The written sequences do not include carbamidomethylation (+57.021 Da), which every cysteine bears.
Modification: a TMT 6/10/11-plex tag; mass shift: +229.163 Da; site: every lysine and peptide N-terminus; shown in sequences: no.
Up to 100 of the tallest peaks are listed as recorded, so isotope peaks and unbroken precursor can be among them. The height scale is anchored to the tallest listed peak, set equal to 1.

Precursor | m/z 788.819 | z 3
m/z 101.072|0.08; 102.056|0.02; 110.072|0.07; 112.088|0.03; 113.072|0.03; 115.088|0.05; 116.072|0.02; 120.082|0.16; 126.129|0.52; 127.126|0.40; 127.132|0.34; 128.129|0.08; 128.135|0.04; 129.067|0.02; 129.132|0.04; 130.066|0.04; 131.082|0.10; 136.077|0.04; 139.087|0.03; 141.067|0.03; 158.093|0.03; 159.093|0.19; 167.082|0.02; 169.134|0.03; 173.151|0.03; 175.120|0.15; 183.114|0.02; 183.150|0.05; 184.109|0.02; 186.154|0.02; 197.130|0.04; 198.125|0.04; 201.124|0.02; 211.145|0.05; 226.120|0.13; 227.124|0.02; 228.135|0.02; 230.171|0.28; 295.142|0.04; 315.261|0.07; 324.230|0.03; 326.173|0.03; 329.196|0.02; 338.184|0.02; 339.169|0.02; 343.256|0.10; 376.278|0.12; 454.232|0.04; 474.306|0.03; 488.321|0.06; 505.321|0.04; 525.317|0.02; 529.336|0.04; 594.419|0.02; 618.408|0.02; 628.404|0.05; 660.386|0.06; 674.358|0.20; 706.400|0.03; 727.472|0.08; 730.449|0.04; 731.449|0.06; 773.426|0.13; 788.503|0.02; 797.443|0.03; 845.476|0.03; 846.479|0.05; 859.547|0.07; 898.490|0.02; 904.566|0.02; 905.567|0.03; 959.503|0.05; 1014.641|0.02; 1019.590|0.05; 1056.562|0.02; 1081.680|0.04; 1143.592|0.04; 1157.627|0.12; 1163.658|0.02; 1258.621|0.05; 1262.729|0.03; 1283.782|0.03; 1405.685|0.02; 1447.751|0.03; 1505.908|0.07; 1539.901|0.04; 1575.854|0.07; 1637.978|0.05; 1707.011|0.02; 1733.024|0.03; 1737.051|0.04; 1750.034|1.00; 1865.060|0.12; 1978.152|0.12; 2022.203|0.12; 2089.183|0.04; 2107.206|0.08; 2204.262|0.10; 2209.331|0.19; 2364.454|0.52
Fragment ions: [(102.056, "immonium E"), (112.088, "immonium R-NH3"), (126.129, "tag reporter"), (127.126, "tag reporter"), (127.132, "tag reporter"), (128.129, "tag reporter"), (128.135, "tag reporter"), (129.132, "tag reporter"), (159.093, "immonium W"), (230.171, "tag ion"), (315.261, "a1"), (343.256, "b1"), (376.278, "y1"), (505.321, "y2"), (529.336, "b2"), (618.408, "y3"), (628.404, "b3"), (727.472, "b4"), (859.547, "y6"), (1081.680, "b7"), (1283.782, "y10"), (1505.908, "b11"), (1637.978, "y13"), (1737.051, "y14"), (2022.203, "y16"), (2364.454, "parent")]
First choice: IWVVPTRPVIDAGLIEK
Assignment confidence: almost certain
PTMs: only the fixed ones
Calculated monoisotopic mass: 2363.4346 Da
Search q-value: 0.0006
From protein: Tetraacyldisaccharide 4'-kinase (lpxK, Q0KE17)
Residues: 315-331
Stretches of unproven order: P5-R7, P8-D11, A12-L14

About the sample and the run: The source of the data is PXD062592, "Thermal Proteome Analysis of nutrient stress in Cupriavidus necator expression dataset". The sample comes from Cupriavidus necator H16. Sample details: strain: H16; material: cells. The peptides come from proteins digested with trypsin. Spectra were acquired on Q Exactive. Fragment peaks have been charge-reduced to 1+ wherever their charge could be determined.